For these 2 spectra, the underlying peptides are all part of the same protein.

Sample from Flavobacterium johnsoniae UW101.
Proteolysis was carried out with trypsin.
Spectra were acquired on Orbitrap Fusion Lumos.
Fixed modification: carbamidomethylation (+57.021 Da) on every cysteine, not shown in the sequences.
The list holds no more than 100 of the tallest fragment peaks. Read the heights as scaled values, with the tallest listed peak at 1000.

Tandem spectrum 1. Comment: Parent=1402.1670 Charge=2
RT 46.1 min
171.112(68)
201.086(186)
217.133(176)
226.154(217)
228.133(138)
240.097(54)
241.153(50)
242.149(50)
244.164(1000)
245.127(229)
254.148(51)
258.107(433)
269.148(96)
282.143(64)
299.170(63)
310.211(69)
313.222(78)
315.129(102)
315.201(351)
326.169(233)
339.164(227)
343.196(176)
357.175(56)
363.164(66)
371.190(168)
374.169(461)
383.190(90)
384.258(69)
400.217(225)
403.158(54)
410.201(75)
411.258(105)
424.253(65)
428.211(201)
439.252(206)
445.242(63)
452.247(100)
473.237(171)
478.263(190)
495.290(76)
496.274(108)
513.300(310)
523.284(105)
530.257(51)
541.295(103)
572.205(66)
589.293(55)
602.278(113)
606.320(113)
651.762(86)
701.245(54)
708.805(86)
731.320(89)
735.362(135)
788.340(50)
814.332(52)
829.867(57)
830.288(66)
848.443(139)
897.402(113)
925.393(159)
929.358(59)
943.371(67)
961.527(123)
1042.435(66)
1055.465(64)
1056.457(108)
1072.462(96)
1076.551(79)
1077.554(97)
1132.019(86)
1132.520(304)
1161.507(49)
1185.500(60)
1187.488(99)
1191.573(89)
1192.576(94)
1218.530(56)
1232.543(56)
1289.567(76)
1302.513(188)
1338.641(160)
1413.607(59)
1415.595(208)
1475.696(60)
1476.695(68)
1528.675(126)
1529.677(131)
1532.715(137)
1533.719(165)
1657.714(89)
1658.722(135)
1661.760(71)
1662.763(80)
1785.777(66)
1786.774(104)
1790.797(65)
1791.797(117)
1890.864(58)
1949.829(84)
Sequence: AEGIGLPFEVEEGHFDDILEQYAPK
P(correct): 0.99
Ions assigned:
| m/z | ion |
|---|---|
| 244.164 | y2 |
| 315.201 | y3 |
| 478.263 | y4 |
| 606.320 | y5 |
| 735.362 | y6 |
| 848.443 | y7 |
| 961.527 | y8 |
| 1076.551 | y9 |
| 1191.573 | y10 |
| 1338.641 | y11 |
| 1475.696 | y12 |
| 1532.715 | y13 |
| 1661.760 | y14 |
| 1790.797 | y15 |
| 1132.019 | y19++ |
| 201.086 | b2 |
| 258.107 | b3 |
| 371.190 | b4 |
| 428.211 | b5 |
| 541.295 | b6 |
| 226.154 | y2-H2O |
| 589.293 | y5-NH3 |
| 240.097 | b3-H2O |
| 410.201 | b5-H2O |
| 523.284 | b6-H2O |
| 343.196 | a4 |
| 400.217 | a5 |
| 513.300 | a6 |
| 228.133 | internal GIG |
| 357.175 | internal EGIG |
| 363.164 | internal QYA |
| 374.169 | internal PFE |
| 473.237 | internal PFEV |
| 602.278 | internal PFEVE |
| 731.320 | internal PFEVEE |
| 1077.554 | y9 isotope |
| 1192.576 | y10 isotope |
| 1476.695 | y12 isotope |
| 1533.719 | y13 isotope |
| 1662.763 | y14 isotope |
| 1791.797 | y15 isotope |

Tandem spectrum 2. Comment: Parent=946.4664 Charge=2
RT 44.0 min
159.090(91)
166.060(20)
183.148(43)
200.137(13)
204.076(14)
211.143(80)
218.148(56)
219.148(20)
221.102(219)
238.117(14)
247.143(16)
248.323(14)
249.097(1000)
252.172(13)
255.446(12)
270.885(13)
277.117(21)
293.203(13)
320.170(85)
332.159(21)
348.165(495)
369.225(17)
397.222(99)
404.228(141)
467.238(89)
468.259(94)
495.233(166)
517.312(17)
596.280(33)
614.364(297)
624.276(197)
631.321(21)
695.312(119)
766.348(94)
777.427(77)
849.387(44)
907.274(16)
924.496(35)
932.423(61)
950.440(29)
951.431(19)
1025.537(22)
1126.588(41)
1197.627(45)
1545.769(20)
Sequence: [Gln->pyro-Glu]-QHVFEAATTFYPLWAK
P(correct): 0.99
Ions assigned:
| m/z | ion |
|---|---|
| 218.148 | y2 |
| 404.228 | y3 |
| 517.312 | y4 |
| 614.364 | y5 |
| 777.427 | y6 |
| 924.496 | y7 |
| 1025.537 | y8 |
| 1126.588 | y9 |
| 1197.627 | y10 |
| 249.097 | b2 |
| 348.165 | b3 |
| 495.233 | b4 |
| 624.276 | b5 |
| 695.312 | b6 |
| 766.348 | b7 |
| 200.137 | y2-H2O |
| 849.387 | b8-H2O |
| 950.440 | b9-H2O |
| 221.102 | a2 |
| 320.170 | a3 |
| 467.238 | a4 |
| 596.280 | a5 |
| 183.148 | internal PL-CO |
| 211.143 | internal PL |
| 219.148 | internal VF-CO |
| 247.143 | internal VF |
| 277.117 | internal FE |
| 397.222 | internal PLW |
| 468.259 | internal PLWA |
| 159.090 | Imm-W |

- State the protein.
  Candidate alpha,alpha-trehalase Glycoside hydrolase family 37 (Fjoh_1262, A5FKH1).

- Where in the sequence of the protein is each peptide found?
  AEGIGLPFEVEEGHFDDILEQYAPK (302-326), QHVFEAATTFYPLWAK (450-465).

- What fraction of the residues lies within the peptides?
  Residues covered: 41; residues in the protein: 621; coverage: 7%.